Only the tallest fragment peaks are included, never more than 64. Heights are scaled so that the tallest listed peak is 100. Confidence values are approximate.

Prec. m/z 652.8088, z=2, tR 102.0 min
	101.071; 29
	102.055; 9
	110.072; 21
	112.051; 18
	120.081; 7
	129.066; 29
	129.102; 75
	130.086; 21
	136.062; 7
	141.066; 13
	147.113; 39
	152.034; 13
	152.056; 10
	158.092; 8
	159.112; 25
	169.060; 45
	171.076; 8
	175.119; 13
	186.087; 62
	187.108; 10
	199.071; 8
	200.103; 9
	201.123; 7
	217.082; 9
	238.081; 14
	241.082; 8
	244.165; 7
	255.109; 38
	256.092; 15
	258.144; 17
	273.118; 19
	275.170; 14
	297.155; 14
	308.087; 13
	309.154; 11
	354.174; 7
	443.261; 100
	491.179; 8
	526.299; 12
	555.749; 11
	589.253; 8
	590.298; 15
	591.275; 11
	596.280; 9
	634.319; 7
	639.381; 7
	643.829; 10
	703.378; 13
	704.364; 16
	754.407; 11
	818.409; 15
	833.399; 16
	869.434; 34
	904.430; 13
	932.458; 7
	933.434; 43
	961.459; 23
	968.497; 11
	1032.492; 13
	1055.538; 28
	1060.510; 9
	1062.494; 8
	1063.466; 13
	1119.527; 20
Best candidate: GQSVDDLM[Oxidation]PAQK (confidence 99%)
Mods: oxidation on M8
Molecular formula: C53H89N15O21S
Monoisotopic mass: 1303.6078 Da
Error: -3.7 ppm
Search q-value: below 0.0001
Species: Danio rerio
Order not fixed by the main ion series: G1-Q2, P9-A10
Peak assignments:
imm(Q)	101.071
y1-18	129.102
y1-17	130.086
y1	147.113
a2	158.092
internal SV-28	159.112
b2-17	169.060
b2	186.087
internal SV	187.108
internal AQ	200.103
b3-18	255.109
b3-17	256.092
y2-17	258.144
b3	273.118
y2	275.170
internal PAQ	297.155
b4-18	354.174
y4	443.261
internal DDLM[Oxidation]	491.179
y5-64	526.299
y5	590.298
y6-64	639.381
y6	703.378
y7-64	754.407
y7	818.409
y8-64	869.434
y8	933.434
y9	1032.492
y10-64	1055.538
y10	1119.527

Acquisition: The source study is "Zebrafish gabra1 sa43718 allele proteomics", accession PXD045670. Taxon: Danio rerio. Sample conditions: material: whole brain homogenate. The peptides result from digestion with trypsin. Analysis was carried out on Q Exactive.